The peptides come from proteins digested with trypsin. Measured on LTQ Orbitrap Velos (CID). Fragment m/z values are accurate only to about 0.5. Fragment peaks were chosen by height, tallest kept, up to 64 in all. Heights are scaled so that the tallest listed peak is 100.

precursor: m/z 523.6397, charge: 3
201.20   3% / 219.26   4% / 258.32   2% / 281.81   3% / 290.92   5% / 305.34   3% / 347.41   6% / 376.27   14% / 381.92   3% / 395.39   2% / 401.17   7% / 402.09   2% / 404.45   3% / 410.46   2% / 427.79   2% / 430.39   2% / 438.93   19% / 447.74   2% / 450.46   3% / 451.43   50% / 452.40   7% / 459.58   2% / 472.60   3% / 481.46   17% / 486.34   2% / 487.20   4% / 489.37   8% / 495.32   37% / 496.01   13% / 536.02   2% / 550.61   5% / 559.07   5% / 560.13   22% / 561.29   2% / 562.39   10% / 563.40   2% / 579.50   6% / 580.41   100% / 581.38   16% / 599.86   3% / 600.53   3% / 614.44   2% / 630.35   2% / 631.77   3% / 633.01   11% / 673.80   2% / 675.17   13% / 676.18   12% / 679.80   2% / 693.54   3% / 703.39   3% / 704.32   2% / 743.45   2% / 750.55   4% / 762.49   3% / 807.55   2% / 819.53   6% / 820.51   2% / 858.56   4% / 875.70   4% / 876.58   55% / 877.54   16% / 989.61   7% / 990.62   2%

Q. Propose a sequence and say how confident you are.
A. (+304.21)-ALADSGGIEK(+304.21) (prob. 99%)

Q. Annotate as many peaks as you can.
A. y3^2+ = 347.41; b1 = 376.27; b5^2+ = 381.92; y5^2+ = 404.45; b7^2+ or y6-18^2+ = 438.93; y6^2+ = 447.74; y1 = 451.43; y1 M+1 = 452.40; b2 = 489.37; b8^2+ = 495.32; b9^2+ = 560.13; y2-18 = 562.39; y2-18 M+1 = 563.40; y2 = 580.41; y2 M+1 = 581.38; y3 = 693.54; y4 = 750.55; b5 = 762.49; y5 = 807.55; b6 = 819.53; b6 M+1 = 820.51; b7 = 876.58; b7 M+1 = 877.54; b8 = 989.61; b8 M+1 = 990.62

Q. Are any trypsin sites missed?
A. None present.

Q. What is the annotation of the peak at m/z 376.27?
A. For m/z 376.27, the assignment is b1: the first residue (A), charge 1+.

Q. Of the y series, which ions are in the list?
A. y1, y2, y3, y4, y5 and y6.